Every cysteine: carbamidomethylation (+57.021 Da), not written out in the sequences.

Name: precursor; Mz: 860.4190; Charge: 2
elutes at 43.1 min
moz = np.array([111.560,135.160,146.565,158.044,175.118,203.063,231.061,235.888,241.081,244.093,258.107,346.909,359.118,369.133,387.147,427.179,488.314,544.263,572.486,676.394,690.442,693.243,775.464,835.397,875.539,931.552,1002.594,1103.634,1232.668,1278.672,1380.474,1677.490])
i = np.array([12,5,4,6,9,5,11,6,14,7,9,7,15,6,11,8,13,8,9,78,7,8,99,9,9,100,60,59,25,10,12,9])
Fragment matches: 175.118 [y1], 203.063 [a2], 231.061 [b2], 244.093 [DQ internal], 258.107 [QE internal], 359.118 [b3], 387.147 [QEE internal], 488.314 [y4], 676.394 [y6], 775.464 [y7], 931.552 [y9], 1002.594 [y10], 1103.634 [y11], 1232.668 [y12]
Putative IDs: {"N(+0.98)DQEETAGVVSTSLIR": "very likely"}
PTMs: deamidation on N1; Source protein: HLA class II histocompatibility antigen, DQ beta 2 chain (HLA-DQB2, P05538); Residues whose order the peaks leave open: N1-D2, G8-V9, S11-T12, S13-I15

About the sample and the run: Sample: Homo sapiens. The protease used was trypsin. Fragment ions were generated by HCD.